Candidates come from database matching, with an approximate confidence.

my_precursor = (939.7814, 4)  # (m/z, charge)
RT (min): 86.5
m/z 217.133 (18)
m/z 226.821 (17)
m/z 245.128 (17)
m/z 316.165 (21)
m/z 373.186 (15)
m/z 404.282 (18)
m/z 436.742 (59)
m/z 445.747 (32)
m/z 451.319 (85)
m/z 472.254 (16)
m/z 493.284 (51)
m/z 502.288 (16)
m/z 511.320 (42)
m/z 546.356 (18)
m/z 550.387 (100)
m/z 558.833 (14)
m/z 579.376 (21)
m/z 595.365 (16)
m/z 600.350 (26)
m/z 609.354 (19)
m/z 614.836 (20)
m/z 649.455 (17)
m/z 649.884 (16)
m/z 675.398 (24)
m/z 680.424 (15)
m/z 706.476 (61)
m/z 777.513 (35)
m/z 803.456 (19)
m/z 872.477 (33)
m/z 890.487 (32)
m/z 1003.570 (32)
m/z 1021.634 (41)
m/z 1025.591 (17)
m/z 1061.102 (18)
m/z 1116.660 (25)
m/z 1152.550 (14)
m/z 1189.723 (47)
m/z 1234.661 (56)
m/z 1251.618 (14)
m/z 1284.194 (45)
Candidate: [TMTpro]-VAAEQSLITVEGDK[TMTpro]ASMEVPAPFAGVVK[TMTpro] - firm, 99%
Monoisotopic mass: 3755.1001 Da
Matched intensity: 72%
Backbone bonds with an ion: 17 of 27
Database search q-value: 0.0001
Precursor neutral mass: 3755.096 Da
Order taken from the database: T9-K14, S16-E18, P20-A21, P22-F23
Peak labels: int(PF-28) at 217.133, int(PF) at 245.128, int(APF) at 316.165, int(PFAG) at 373.186, b1 at 404.282, y1 at 451.319, int(PFAGV) at 472.254, y7(2+) at 511.320, b3 at 546.356, y2 at 550.387, y9(2+) at 595.365, y3 at 649.455, b4 at 675.398, y4 at 706.476, y5 at 777.513, b5 at 803.456, b6-18 at 872.477, b6 at 890.487, b7 at 1003.570, y7 at 1021.634, b14(2+) at 1025.591, b15(2+) at 1061.102, b8 at 1116.660, y9 at 1189.723, b18(2+) at 1234.661, b19(2+) at 1284.194

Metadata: The peptides come from proteins digested with trypsin. Instrument: Orbitrap Fusion Lumos.